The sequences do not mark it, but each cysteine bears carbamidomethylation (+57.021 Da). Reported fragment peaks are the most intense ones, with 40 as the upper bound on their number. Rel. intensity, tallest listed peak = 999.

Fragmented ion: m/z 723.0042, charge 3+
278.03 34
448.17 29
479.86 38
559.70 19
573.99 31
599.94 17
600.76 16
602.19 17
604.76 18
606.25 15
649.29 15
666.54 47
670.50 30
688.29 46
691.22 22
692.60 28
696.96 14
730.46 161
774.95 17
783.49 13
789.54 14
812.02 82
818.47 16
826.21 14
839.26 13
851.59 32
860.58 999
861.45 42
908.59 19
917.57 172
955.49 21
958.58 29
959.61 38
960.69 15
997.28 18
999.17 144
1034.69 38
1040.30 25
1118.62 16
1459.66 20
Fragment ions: 670.50 -> y6; 955.49 -> y9; 1118.62 -> y10; 1459.66 -> y13; 730.46 -> y13^2+; 812.02 -> y14^2+; 860.58 -> y15^2+; 573.99 -> y15^3+; 917.57 -> y16^2+; 999.17 -> y17^2+; 666.54 -> y17^3+; 1034.69 -> y18^2+; 448.17 -> b4; 692.60 -> b12^2+; 851.59 -> y15-H2O^2+; 691.22 -> b6-NH3
Matches: {"VAYNPYPEDYGDIEIGSHK": "99%"}
Mods: none
Intensity explained: 78%
Bonds covered: 10 of 18
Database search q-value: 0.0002
Observed mass: 2165.991 Da
Stretches of unproven order: P7-D9, G11-D12, E14-K19

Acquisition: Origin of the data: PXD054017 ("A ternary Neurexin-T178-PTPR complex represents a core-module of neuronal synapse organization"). The study covers Mus musculus and Rattus norvegicus. Conditions of this sample: material: brain membrane fraction; treatment: affinity purification with anti-GBRG2; method: Orbitrap Elite, CID top10. Protease used: trypsin. MS2 resolution: low (0.5 m/z tolerance).